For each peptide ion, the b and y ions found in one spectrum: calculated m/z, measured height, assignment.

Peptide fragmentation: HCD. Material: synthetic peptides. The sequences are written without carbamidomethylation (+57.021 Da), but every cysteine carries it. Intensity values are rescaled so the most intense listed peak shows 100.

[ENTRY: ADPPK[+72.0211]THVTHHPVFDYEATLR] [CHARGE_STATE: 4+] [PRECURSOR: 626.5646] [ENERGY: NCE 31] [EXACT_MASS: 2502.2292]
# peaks
175.1190 30 = y1
187.0713 61 = b2
284.1241 5 = b3
288.2030 5 = y2
381.1768 3 = b4
386.1964 1 = b10(3+)
389.2507 7 = y3
449.8946 12 = y11(3+)
460.2878 43 = y4
495.5809 7 = y12(3+)
529.2634 3 = y13(3+)
546.2792 1 = b14(3+)
557.2824 4 = y9(2+)
562.2863 25 = y14(3+)
578.7909 2 = b10(2+)
605.8088 94 = y10(2+)
607.9725 4 = y15(3+)
641.6551 4 = y16(3+)
674.3383 19 = y11(2+)
695.8467 1 = b12(2+)
708.3605 19 = y17(3+)
740.7114 100 = y18(3+)
742.8677 10 = y12(2+)
752.3937 4 = y6
773.0623 67 = y19(3+)
793.3915 7 = y13(2+)
811.4046 4 = y20(3+)
842.9257 3 = y14(2+)
911.4552 3 = y15(2+)
961.9790 9 = y16(2+)
1110.5635 1 = y18(2+)
1113.5575 7 = y9
1156.5746 7 = b10
1210.6102 46 = y10
1347.6692 2 = y11
$$$$

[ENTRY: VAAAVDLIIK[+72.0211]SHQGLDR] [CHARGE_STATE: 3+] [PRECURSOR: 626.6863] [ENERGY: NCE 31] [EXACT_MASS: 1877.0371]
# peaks
171.1128 100 = b2
175.1190 56 = y1
242.1499 49 = b3
290.1459 8 = y2
313.1870 60 = b4
403.2299 2 = y3
406.7041 2 = y7(2+)
412.2554 3 = b5
460.2514 24 = y4
506.7621 13 = y8(2+)
527.2824 4 = b6
563.3042 27 = y9(2+)
588.3100 13 = y5
619.8462 21 = y10(2+)
645.8745 1 = b12(2+)
676.3882 17 = y11(2+)
725.3689 18 = y6
733.9017 34 = y12(2+)
783.4359 24 = y13(2+)
812.4009 37 = y7
818.9545 15 = y14(2+)
852.4700 1 = b16(2+)
854.4730 30 = y15(2+)
889.9916 16 = y16(2+)
1012.5170 34 = y8
1125.6011 34 = y9
1238.6852 8 = y10
1351.7692 2 = y11
1418.8002 1 = b13
1466.7961 6 = y12
$$$$

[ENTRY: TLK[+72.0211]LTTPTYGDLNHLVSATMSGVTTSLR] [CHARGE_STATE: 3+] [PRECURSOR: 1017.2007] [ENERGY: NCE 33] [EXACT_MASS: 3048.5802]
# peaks
175.1190 22 = y1
215.1390 15 = b2
288.2030 2 = y2
415.2551 100 = b3
528.3392 11 = b4
629.3868 4 = b5
730.4345 3 = b6
745.8905 2 = b13(2+)
837.4356 3 = y16(2+)
951.4911 6 = y18(2+)
951.4928 6 = y9
980.0018 3 = y19(2+)
1052.5405 11 = y10
1061.5334 10 = y20(2+)
1112.0574 8 = y21(2+)
1123.5776 8 = y11
1148.6198 3 = b10
1160.5837 51 = y22(2+)
1210.6096 38 = y12
1211.1075 12 = y23(2+)
1261.6313 27 = y24(2+)
1287.6597 5 = b24(2+)
1309.6780 37 = y13
1318.1735 14 = y25(2+)
1418.2314 5 = y26(2+)
1422.7621 15 = y14
1559.8210 10 = y15
1673.8639 5 = y16
1786.9480 3 = y17
$$$$

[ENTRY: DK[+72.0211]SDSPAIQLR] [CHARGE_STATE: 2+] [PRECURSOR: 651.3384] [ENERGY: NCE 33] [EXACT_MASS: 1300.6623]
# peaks
175.1190 63 = y1
288.2030 11 = y2
316.1503 35 = b2
403.1823 23 = b3
416.2616 19 = y3
529.3456 9 = y4
697.4355 51 = y6
784.4676 47 = y7
899.4945 32 = y8
986.5266 100 = y9
$$$$

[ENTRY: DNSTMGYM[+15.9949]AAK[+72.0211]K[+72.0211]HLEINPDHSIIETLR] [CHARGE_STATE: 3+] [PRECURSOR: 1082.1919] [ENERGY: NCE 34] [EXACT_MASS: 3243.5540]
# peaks
175.1190 34 = y1
230.0771 64 = b2
288.2030 7 = y2
317.1092 16 = b3
389.2507 21 = y3
418.1569 8 = b4
484.7798 15 = y8(2+)
518.2933 16 = y4
590.8196 26 = y10(2+)
606.2188 4 = b6
631.3774 24 = y5
647.8411 6 = y11(2+)
704.3832 5 = y12(2+)
744.4614 20 = y6
768.9045 11 = y13(2+)
825.4465 10 = y14(2+)
831.4935 45 = y7
893.9760 21 = y15(2+)
968.5524 93 = y8
994.0340 20 = y16(2+)
1083.5793 14 = y9
1094.0920 18 = y17(2+)
1129.6106 28 = y18(2+)
1165.1292 35 = y19(2+)
1180.6321 100 = y10
1238.6469 21 = y20(2+)
1294.6750 68 = y11
1320.1785 9 = y21(2+)
1348.6892 30 = y22(2+)
1407.7590 32 = y12
1414.2095 8 = y23(2+)
1536.8016 36 = y13
1649.8857 20 = y14
1786.9446 22 = y15
$$$$

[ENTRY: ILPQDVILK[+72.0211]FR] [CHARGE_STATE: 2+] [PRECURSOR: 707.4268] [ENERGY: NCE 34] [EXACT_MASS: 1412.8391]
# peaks
175.1190 18 = y1
227.1754 10 = b2
322.1874 12 = y2
522.3035 21 = y3
545.8164 2 = y8(2+)
594.3428 52 = y9(2+)
635.3875 41 = y4
650.8848 2 = y10(2+)
666.3821 3 = b6
748.4716 57 = y5
847.5400 37 = y6
962.5670 100 = y7
1090.6255 42 = y8
1187.6783 61 = y9
$$$$

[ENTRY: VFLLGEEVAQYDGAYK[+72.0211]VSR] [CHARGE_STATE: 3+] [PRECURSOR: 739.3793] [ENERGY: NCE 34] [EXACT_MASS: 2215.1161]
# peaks
175.1190 53 = y1
247.1441 61 = b2
262.1510 29 = y2
281.1714 4 = y4(2+)
360.2282 39 = b3
361.2194 28 = y3
362.7030 12 = y5(2+)
473.3122 7 = b4
530.3337 4 = b5
561.3355 42 = y4
659.3763 6 = b6
724.3988 66 = y5
779.3808 10 = y13(2+)
788.4189 30 = b7
795.4359 13 = y6
852.4574 100 = y7
887.4873 18 = b8
958.5244 4 = b9
967.4843 88 = y8
1130.5476 86 = y9
1258.6062 28 = y10
1329.6433 25 = y11
$$$$

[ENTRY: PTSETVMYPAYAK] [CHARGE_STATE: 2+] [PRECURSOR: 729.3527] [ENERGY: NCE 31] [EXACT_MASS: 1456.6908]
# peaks
147.1128 100 = y1
199.1077 40 = b2
218.1499 25 = y2
286.1397 18 = b3
381.2133 17 = y3
415.1823 24 = b4
516.2300 19 = b5
549.3031 81 = y5
615.2985 12 = b6
746.3389 8 = b7
843.4069 48 = y7
909.4022 4 = b8
942.4753 28 = y8
1006.4550 6 = b9
1043.5231 44 = y9
1077.4921 1 = b10
1240.5554 2 = b11
1259.5977 21 = y11
1360.6454 23 = y12
$$$$

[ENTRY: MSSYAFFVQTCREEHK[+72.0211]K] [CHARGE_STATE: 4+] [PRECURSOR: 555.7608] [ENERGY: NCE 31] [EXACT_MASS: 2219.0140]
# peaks
147.1128 31 = y1
219.0798 15 = b2
347.2289 13 = y2
449.7407 3 = y6(2+)
484.2878 100 = y3
540.2123 9 = b5
613.3304 3 = y4
625.2714 3 = b15(3+)
687.2807 20 = b6
693.8433 6 = y10(2+)
742.3730 2 = y5
834.3491 6 = b7
$$$$